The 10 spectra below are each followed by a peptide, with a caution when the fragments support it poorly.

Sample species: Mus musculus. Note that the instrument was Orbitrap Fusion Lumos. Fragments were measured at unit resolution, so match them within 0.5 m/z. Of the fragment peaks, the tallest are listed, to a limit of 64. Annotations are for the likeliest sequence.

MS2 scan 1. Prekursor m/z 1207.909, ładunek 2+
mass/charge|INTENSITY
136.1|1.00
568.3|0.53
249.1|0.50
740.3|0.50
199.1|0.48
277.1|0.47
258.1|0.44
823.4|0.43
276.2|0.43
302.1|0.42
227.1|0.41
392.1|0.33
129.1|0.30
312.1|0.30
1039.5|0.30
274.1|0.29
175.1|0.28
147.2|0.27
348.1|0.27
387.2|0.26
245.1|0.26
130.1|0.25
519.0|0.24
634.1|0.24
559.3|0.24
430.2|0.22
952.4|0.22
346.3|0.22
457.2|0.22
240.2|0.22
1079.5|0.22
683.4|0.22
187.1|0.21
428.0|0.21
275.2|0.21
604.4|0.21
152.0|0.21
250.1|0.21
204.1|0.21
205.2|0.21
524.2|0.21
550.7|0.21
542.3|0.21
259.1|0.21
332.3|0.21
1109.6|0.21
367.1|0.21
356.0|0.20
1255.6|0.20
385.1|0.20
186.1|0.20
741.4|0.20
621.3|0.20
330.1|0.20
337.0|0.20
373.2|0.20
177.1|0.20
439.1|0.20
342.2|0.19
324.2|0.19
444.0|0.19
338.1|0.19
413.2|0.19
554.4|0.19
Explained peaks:
147.2: y_1+
276.2: y_2+
568.3: y_4+
683.4: y_5+
740.3: y_6+
277.1: b_2+
392.1: b_3+
129.1: y_1-H2O+
258.1: y_2-H2O+
387.2: y_3-H2O+
823.4: y_7-H3PO4+
952.4: y_8-H3PO4+
1039.5: y_9-H3PO4+
249.1: a_2+
621.3: a_6+
136.1: immonium Y
741.4: y_6+ isotope
Top hit: FEDEGAGFEES(+79.97)SET(+79.97)GDYEEK
Match confidence: uncertain
Also possible: FEDEGAGFEES(+79.97)S(+79.97)ETGDYEEK - outside chance; FEDEGAGFEESS(+79.97)ET(+79.97)GDYEEK - outside chance
Protein: Microtubule-associated protein 1B (Map1b, P14873)
Precursor neutral mass: 2413.803 Da

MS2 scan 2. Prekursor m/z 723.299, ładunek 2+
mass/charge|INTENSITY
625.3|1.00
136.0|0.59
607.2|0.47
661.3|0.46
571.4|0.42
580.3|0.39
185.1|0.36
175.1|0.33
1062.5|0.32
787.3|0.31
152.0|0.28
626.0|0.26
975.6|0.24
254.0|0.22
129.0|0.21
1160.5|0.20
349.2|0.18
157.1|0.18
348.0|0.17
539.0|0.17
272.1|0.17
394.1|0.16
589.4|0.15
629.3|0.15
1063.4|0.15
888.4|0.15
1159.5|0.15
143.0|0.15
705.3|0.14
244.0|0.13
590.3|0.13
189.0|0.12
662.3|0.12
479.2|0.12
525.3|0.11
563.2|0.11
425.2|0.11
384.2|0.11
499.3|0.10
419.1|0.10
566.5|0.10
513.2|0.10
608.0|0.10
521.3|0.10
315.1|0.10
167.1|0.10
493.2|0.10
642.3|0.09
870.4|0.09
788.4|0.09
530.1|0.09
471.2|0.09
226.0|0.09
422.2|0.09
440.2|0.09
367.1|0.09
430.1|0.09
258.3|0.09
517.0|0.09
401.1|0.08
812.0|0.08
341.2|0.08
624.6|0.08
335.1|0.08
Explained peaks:
175.1: y_1+
349.2: y_3+
661.3: y_6+
1160.5: y_11+
629.3: y_12++
189.0: b_2+
157.1: y_1-H2O+
244.0: y_2-H2O+
787.3: y_8-H3PO4+
888.4: y_9-H3PO4+
975.6: y_10-H3PO4+
1062.5: y_11-H3PO4+
1159.5: y_12-H3PO4+
580.3: y_12-H3PO4++
258.3: a_3+
662.3: y_6+ isotope
788.4: y_8-H3PO4+ isotope
1063.4: y_11-H3PO4+ isotope
Top hit: STPSSTGS(+79.97)PSQSSR
Match confidence: probable
Also possible: STPSST(+79.97)GSPSQSSR - outside chance
Protein: Protein turtle homolog B (Igsf9b, E9PZ19)
Precursor neutral mass: 1444.583 Da

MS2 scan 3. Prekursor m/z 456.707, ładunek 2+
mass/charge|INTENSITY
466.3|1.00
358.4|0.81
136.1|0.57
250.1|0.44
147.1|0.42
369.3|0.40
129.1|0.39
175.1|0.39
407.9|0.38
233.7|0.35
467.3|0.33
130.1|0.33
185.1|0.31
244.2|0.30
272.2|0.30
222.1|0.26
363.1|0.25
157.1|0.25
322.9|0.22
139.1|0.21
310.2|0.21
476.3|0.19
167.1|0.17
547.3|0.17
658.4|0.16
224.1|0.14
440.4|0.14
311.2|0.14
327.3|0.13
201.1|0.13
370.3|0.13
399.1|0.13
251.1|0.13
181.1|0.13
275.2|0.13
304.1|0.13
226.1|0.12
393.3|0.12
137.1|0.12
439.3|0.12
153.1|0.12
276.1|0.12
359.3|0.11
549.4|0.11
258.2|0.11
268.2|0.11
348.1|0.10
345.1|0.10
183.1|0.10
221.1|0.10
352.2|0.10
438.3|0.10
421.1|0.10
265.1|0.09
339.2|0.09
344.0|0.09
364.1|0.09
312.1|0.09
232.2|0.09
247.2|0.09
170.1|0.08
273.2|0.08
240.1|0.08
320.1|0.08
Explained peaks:
147.1: y_1+
363.1: y_3+
476.3: y_4+
547.3: y_5+
265.1: b_2+
129.1: y_1-H2O+
167.1: b_2-H3PO4+
268.2: b_3-H3PO4+
348.1: b_3-H2O+
339.2: b_4-H3PO4+
407.9: prec-H3PO4++
364.1: y_3+ isotope
Top hit: S(+79.97)PTALSEK
Match confidence: probable
Protein: Zinc finger protein 318 (Znf318, Q99PP2)
Precursor neutral mass: 911.399 Da

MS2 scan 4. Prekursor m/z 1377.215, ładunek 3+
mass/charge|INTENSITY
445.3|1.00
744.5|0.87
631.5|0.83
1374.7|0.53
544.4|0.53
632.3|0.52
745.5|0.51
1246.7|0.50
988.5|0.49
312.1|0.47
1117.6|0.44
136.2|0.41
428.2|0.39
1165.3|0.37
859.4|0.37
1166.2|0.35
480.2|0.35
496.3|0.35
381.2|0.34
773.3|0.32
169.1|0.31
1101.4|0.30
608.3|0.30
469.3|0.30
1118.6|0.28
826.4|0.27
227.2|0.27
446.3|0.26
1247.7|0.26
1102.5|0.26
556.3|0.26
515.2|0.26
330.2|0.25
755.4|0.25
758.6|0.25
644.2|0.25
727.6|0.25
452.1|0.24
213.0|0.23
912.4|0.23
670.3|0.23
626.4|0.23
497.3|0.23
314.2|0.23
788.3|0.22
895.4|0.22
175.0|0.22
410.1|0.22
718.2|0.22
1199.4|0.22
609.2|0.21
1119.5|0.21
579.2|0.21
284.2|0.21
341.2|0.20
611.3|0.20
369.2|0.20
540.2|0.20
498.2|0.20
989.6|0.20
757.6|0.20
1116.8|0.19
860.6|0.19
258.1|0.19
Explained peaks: nothing assigned
Top hit: no peptide assigned
Precursor neutral mass: 4128.623 Da

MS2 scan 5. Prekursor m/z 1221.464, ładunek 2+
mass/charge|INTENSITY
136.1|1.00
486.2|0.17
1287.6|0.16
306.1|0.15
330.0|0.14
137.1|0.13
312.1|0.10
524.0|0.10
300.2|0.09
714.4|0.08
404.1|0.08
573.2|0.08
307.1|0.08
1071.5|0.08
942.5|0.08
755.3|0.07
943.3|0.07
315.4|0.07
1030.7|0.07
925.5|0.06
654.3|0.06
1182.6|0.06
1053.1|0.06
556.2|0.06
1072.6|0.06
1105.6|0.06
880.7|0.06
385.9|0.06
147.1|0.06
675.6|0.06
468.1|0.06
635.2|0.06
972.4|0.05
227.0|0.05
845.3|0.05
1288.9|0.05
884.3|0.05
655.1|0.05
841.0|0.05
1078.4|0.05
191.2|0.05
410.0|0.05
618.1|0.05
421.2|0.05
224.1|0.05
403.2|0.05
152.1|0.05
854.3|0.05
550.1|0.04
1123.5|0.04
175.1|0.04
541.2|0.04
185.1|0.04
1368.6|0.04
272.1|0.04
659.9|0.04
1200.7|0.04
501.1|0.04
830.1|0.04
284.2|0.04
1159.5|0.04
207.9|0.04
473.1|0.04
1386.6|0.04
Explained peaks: nothing assigned
Top hit: no confident match
Precursor neutral mass: 2440.913 Da

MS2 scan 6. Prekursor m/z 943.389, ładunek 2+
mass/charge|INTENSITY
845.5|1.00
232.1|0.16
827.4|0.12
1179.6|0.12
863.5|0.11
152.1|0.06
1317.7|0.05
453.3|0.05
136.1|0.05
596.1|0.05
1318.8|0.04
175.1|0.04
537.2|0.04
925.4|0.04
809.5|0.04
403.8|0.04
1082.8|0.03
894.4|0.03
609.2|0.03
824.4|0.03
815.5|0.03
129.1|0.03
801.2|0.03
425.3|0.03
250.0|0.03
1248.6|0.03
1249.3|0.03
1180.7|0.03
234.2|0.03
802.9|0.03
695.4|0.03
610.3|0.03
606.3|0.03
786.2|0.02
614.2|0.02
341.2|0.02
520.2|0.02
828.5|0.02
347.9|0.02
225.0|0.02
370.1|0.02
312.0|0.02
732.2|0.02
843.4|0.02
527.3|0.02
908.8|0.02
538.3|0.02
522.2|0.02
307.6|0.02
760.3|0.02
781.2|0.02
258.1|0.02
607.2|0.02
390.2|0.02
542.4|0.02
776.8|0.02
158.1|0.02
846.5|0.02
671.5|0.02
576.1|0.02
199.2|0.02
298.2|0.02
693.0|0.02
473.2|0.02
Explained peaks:
175.1: y_1+
537.2: y_4+
695.4: y_6+
824.4: y_7+
1179.6: y_10+
453.3: b_4+
158.1: y_1-NH3+
520.2: y_4-NH3+
606.3: y_5-H2O+
1248.6: y_11-H3PO4+
298.2: b_3-H2O+
522.2: b_5-H2O+
609.2: b_6-H3PO4+
425.3: a_4+
1180.7: y_10+ isotope
Top hit: VSEHSS(+79.97)PEEEASPHQR
Match confidence: favoured
Also possible: VSEHS(+79.97)SPEEEASPHQR - outside chance
Protein: Protein phosphatase 1 regulatory subunit 1B (Ppp1r1b, Q60829)
Precursor neutral mass: 1884.763 Da

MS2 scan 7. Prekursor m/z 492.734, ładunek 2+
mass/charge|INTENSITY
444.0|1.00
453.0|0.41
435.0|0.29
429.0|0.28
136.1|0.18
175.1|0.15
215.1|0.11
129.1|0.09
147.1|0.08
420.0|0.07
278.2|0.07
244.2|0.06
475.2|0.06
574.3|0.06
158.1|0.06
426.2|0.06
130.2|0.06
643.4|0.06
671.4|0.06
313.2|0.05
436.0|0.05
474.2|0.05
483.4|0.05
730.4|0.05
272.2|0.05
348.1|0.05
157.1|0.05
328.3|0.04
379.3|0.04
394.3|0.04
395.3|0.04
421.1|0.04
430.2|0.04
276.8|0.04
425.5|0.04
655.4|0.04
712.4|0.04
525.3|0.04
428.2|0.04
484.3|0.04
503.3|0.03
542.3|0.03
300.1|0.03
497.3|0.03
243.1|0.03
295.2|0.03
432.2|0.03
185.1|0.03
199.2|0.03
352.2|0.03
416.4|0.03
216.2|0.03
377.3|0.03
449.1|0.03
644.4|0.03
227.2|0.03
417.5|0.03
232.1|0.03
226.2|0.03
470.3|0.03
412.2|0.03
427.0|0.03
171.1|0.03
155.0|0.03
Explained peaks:
175.1: y_1+
232.1: y_2+
432.2: y_4+
503.3: y_5+
574.3: y_6+
244.2: b_2+
158.1: y_1-NH3+
215.1: y_2-NH3+
643.4: y_7-H3PO4+
730.4: y_8-H3PO4+
226.2: b_2-H2O+
227.2: b_2-NH3+
313.2: b_3-H3PO4+
542.3: b_6-H3PO4+
655.4: b_7-H3PO4+
712.4: b_8-H3PO4+
129.1: a_1+
444.0: prec-H3PO4++
644.4: y_7-H3PO4+ isotope
Top hit: RSS(+79.97)AASLGR
Match confidence: probable
Protein: Arf-GAP with GTPase, ANK repeat and PH domain-containing protein 2 (Agap2, Q3UHD9)
Precursor neutral mass: 983.453 Da

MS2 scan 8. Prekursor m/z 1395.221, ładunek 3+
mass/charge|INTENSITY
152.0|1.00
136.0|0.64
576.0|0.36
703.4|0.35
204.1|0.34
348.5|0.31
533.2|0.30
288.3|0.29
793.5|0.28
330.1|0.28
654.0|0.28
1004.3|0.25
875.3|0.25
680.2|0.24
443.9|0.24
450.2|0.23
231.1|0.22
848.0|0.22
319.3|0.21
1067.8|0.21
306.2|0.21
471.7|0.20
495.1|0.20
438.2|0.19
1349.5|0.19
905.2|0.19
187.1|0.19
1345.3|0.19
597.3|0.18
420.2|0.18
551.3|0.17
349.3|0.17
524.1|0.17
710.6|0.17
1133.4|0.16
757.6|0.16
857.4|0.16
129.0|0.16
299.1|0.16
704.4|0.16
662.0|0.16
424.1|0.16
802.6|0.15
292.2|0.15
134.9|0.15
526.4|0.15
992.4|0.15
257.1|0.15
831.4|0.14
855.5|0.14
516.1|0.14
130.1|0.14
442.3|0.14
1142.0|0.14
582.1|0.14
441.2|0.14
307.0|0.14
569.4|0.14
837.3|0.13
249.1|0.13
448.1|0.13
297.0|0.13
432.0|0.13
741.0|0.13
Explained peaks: nothing assigned
Top hit: unknown
Precursor neutral mass: 4182.641 Da

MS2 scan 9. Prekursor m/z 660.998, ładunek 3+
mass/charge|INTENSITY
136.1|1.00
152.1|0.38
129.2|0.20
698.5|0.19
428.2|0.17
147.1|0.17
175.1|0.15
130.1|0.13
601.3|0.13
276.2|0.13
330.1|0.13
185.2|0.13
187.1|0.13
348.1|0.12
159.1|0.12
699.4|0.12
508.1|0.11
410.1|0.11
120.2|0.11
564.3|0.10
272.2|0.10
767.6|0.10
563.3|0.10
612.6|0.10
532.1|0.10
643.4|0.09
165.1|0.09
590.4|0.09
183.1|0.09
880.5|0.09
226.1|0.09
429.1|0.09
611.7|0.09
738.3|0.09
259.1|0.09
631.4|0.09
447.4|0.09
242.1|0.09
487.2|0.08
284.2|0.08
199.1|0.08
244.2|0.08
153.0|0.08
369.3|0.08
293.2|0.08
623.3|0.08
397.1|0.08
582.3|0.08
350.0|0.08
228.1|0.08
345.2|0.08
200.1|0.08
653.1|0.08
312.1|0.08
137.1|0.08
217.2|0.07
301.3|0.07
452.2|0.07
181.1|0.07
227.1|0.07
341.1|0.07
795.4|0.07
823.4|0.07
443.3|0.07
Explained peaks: nothing assigned
Top hit: no peptide assigned
Precursor neutral mass: 1979.972 Da

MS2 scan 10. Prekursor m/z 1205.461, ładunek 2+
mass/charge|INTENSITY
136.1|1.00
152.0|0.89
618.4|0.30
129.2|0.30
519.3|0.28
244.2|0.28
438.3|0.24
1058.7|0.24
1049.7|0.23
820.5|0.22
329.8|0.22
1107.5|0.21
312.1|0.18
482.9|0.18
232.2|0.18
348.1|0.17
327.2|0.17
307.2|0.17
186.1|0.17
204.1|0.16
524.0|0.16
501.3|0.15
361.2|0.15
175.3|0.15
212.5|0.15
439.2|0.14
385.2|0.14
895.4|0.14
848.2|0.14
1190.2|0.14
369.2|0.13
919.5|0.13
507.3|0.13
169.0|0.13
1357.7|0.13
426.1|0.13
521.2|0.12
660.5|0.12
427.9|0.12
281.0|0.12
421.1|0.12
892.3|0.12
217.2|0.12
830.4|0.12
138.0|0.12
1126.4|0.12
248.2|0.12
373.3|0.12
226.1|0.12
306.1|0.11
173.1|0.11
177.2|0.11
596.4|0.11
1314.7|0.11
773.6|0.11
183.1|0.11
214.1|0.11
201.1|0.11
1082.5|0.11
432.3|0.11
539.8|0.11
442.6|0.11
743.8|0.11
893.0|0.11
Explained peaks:
175.3: y_1+
361.2: y_3+
432.3: y_4+
519.3: y_5+
618.4: y_6+
820.5: y_8+
919.5: y_9+
129.2: b_2+
244.2: b_3+
524.0: b_5+
501.3: y_5-H2O+
226.1: b_3-H2O+
327.2: b_4-H3PO4+
426.1: b_5-H3PO4+
596.4: b_11-H3PO4++
Top hit: GADT(+79.97)VSTKS(+79.97)S(+79.97)DSDVSDVSAVSR
Match confidence: outside chance
Also possible: GADT(+79.97)VST(+79.97)KSS(+79.97)DSDVSDVSAVSR - outside chance; GADTVS(+79.97)TKS(+79.97)S(+79.97)DSDVSDVSAVSR - outside chance; GADTVST(+79.97)KS(+79.97)S(+79.97)DSDVSDVSAVSR - outside chance
Precursor neutral mass: 2408.907 Da